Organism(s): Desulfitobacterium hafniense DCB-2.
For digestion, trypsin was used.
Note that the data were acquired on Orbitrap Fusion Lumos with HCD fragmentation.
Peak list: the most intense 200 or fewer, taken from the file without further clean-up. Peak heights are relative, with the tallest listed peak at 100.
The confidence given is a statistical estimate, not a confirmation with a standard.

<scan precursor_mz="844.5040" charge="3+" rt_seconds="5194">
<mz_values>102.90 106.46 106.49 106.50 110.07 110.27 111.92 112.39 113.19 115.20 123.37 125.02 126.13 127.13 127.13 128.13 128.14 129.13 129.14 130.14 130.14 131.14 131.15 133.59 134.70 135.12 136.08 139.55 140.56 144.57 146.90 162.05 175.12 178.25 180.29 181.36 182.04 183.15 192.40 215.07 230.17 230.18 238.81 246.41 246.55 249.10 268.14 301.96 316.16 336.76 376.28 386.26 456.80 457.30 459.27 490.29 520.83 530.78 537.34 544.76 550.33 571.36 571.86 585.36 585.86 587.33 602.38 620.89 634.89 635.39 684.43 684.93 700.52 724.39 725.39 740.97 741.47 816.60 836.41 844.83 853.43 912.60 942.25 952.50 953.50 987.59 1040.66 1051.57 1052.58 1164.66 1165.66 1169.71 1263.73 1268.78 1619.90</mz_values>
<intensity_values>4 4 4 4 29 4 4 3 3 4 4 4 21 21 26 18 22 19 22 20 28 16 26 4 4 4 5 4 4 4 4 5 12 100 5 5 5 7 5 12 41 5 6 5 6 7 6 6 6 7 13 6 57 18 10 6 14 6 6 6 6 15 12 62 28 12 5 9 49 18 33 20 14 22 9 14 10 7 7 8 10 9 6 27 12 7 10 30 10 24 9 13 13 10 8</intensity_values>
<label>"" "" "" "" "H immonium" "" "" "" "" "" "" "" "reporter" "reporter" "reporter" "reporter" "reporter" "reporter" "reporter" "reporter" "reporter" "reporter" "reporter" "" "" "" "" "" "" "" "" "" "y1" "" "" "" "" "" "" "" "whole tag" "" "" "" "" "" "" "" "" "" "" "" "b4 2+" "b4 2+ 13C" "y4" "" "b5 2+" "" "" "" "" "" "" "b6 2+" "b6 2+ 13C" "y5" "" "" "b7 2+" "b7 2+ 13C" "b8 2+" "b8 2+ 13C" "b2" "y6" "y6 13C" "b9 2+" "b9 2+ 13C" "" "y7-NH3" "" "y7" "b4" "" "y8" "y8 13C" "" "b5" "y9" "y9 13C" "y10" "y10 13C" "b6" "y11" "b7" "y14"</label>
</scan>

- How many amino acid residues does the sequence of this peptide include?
  Length: 18 residues.

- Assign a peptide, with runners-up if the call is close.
  - (+229.16)-IK(+229.16)PDQEVVLVVEHQGVQR (99%)